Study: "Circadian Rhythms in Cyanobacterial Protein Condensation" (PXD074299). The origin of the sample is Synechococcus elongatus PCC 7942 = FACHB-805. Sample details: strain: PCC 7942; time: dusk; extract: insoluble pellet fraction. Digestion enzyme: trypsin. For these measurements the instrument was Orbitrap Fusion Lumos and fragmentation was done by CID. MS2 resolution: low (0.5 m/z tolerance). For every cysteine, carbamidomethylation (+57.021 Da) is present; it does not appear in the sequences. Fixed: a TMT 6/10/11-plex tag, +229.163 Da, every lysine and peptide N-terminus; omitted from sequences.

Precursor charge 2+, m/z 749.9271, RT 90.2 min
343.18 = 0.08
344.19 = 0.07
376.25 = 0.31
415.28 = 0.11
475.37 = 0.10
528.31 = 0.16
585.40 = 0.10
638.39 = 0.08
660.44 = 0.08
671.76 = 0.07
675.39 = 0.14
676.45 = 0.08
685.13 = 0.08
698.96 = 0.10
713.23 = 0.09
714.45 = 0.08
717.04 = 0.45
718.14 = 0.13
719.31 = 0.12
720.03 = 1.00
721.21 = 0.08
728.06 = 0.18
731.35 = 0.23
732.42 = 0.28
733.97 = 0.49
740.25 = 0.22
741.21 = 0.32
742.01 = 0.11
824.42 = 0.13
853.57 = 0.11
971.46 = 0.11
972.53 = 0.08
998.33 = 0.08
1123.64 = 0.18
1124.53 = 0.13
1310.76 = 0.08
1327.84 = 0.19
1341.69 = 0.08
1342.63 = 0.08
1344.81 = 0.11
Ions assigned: 376.25 -> y1+ +K; 638.39 -> y3+ +FD; 824.42 -> y4+ +W; 971.46 -> y5+ +F; 344.19 -> b1+ +N; 415.28 -> b2+ +A; 528.31 -> b3+ +L; 675.39 -> b4+ +F; 1123.64 -> b7+ +WFD; 741.21 -> precursor-H2O++; 676.45 -> b4+ M+1; 972.53 -> y5+ M+1; 1124.53 -> b7+ M+1
Best match: NALFWFDK
Estimated probability: 99%
Molecular formula: C68[13C]8H109N13[15N]2O16
Calculated mass: 1497.8386 Da
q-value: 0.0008
Neutral mass: 1497.840 Da
Termini: one end was not made by the enzyme
Residues whose order the peaks leave open: F6-D7